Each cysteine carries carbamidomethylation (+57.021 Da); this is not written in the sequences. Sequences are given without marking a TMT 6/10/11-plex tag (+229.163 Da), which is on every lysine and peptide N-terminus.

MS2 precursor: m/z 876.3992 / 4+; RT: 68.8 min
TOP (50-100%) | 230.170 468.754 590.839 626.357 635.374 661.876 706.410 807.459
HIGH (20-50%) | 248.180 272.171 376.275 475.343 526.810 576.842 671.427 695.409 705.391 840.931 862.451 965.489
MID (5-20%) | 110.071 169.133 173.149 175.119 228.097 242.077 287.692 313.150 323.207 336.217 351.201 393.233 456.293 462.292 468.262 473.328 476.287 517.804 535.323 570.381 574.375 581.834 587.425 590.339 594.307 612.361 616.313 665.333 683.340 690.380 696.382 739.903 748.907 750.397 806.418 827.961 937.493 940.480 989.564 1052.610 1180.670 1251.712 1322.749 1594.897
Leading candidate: KGGSYTQAASSDS[Phospho]AQGS[Phospho]DVS[Phospho]LTACKV (very likely, 85%); alternatively KGGSYTQAASS[Phospho]DSAQGS[Phospho]DVS[Phospho]LTACKV (long shot, 5%)
Chemical formula: C128[13C]12H234N34[15N]3O58P3S
Precursor mass error: -2.0 ppm
Cleavages seen: 13 of 25
Species: Homo sapiens
Observed mass: 3501.568 Da
Order taken from the database: G2-Y5, S13-L21, K25-V26
Assignments for the first candidate:
  475.343 y2
  635.374 y3
  706.410 y4
  807.459 y5
  587.425 b1
  476.287 b5++
  1052.610 b6
  526.810 b6++
  1180.670 b7
  590.839 b7++
  1251.712 b8
  626.357 b8++
  1322.749 b9
  661.876 b9++
  705.391 b10++
  748.907 b11++
  806.418 b12++
  989.564 y7-H3PO4
  517.804 b6-H2O++
  581.834 b7-H2O++
  696.382 b10-H2O++
  739.903 b11-H2O++
  840.931 b13-H3PO4++
  940.480 b15-H3PO4++
  690.380 internal TACK
  230.170 cleaved tag

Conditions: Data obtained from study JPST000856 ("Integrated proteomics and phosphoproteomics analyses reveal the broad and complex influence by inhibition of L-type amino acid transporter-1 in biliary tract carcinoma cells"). Species of origin: Homo sapiens. Experimental condition: strain: HuCCT1; material: biliary tract cancer cells; extract: IMAC phosphopeptide enrichment. The peptides come from proteins digested with trypsin. Instrument | Q Exactive.